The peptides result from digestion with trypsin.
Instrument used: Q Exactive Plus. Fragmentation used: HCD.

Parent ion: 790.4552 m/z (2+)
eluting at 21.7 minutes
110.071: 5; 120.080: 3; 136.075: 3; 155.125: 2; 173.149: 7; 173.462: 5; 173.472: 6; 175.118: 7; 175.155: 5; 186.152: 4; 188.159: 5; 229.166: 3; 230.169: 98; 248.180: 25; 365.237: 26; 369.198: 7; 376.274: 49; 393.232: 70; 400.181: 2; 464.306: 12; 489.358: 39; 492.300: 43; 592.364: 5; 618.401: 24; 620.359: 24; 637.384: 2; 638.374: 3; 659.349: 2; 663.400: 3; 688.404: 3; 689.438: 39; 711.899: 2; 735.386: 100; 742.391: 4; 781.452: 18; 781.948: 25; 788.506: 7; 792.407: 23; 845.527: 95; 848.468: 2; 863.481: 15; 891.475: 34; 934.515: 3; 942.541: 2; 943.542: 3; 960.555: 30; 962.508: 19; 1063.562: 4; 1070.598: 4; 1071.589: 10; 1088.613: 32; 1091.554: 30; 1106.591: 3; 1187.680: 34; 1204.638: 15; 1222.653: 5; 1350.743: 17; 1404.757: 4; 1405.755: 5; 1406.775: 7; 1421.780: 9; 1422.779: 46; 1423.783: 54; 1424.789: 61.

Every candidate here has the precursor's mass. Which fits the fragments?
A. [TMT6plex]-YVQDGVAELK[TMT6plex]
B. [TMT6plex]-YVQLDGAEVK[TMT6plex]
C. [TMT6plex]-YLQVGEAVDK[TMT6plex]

A, that is, [TMT6plex]-YVQDGVAELK[TMT6plex]. Matches among the b and y ions: 18 for A, 9 for B and 4 for C.

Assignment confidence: 99%
Peaks accounted for:
136.08 Y immonium
230.17 intact tag
365.24 a1
376.27 y1
393.23 b1
400.18 internal VQDG
464.31 a2
489.36 y2
492.30 b2
592.36 a3
618.40 y3
620.36 b3
689.44 y4
735.39 b4
781.45 parent-H2O++
781.95 parent-NH3++
788.51 y5
792.41 b5
845.53 y6
863.48 a6
891.48 b6
934.52 a7
942.54 y7-H2O
943.54 y7-H2O 13C
960.56 y7
962.51 b7
1063.56 a8
1070.60 y8-H2O
1071.59 y8-NH3
1088.61 y8
1091.55 b8
1187.68 y9
1204.64 b9